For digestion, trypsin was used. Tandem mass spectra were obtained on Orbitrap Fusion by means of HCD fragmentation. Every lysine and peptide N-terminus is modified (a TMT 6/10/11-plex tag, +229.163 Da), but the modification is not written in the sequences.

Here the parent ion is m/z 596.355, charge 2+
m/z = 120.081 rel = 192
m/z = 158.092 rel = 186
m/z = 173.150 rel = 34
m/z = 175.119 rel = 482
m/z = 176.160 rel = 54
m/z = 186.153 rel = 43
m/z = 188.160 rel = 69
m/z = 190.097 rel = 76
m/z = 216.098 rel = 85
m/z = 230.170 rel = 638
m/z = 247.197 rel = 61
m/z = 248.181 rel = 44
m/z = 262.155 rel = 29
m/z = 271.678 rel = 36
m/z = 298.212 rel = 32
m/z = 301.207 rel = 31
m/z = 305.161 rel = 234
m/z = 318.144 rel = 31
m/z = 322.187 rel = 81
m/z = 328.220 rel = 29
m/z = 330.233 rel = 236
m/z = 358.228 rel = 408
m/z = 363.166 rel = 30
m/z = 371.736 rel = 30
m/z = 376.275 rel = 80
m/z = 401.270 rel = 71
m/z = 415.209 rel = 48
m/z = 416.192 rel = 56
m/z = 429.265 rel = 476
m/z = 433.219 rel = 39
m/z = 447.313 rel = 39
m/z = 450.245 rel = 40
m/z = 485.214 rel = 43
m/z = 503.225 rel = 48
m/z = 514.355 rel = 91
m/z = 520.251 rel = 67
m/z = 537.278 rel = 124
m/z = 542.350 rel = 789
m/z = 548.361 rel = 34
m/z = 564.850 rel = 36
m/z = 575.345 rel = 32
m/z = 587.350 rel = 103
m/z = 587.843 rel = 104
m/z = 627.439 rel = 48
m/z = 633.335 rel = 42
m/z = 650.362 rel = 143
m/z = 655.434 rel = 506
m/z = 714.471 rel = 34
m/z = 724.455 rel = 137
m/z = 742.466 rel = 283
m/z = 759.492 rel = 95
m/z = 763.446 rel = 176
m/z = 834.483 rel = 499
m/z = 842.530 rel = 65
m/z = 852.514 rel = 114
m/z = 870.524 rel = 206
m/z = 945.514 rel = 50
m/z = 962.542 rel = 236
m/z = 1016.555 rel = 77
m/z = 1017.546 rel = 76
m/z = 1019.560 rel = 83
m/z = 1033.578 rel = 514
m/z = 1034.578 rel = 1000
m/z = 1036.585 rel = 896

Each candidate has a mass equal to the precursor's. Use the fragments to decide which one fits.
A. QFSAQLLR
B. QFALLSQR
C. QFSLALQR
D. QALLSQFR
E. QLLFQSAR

D (QALLSQFR). The counts of b and y ions that match are 3 for A, 3 for B, 3 for C, 13 for D and 3 for E.

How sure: firm
Peaks accounted for: b3+ (542.350); cleaved tag (230.170); b4+ (655.434); y7+ (834.483); y1+ (175.119); b2+ (429.265); b1+ (358.228); b5+ (742.466); a1+ (330.233); y2-NH3+ (305.161); b6+ (870.524); immonium F (120.081); y1-NH3+ (158.092); y6+ (763.446); y5+ (650.362); b5-H2O+ (724.455); y4+ (537.278); b6-H2O+ (852.514); precursor-NH3++ (587.843); precursor-H2O++ (587.350); a3+ (514.355); SQ internal (216.098); y2+ (322.187); a2+ (401.270); y4-NH3+ (520.251); a6+ (842.530); a4+ (627.439); y5-NH3+ (633.335); y3+ (450.245); y3-NH3+ (433.219); a5+ (714.471); ALL internal (298.212); SQF internal (363.166)